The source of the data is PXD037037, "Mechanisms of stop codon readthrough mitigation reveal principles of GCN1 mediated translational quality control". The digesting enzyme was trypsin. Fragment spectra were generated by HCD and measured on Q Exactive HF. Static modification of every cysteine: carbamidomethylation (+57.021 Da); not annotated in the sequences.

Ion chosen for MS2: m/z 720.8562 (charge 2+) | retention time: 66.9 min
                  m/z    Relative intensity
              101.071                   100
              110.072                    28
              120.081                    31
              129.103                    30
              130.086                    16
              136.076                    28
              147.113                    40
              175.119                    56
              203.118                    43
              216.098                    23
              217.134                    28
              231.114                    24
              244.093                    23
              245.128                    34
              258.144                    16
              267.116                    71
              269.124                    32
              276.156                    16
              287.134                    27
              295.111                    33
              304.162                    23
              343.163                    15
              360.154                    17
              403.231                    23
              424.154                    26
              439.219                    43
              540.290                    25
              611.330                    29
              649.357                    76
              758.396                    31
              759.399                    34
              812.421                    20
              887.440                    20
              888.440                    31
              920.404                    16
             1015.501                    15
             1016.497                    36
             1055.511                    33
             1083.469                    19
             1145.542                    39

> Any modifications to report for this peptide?
No, nothing to report.

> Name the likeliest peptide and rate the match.
#1 ASQVDQYPIYEK - 0.99

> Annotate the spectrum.
101.07 → immonium Q
129.10 → y1-H2O
130.09 → y1-NH3
136.08 → immonium Y
147.11 → y1
258.14 → y2-H2O
269.12 → b3-H2O
276.16 → y2
287.13 → b3
343.16 → QVD internal
439.22 → y3
649.36 → y5
812.42 → y6
1055.51 → y8
Probable co-eluting peptide: M[+15.9949]FEQEFAHVER (2+, m/z 719.83): y1 175.12, b2 295.11, y2 304.16, y3 403.23, b3 424.15, y4 540.29, y5 611.33, y6 758.40, y7 887.44, y8 1015.50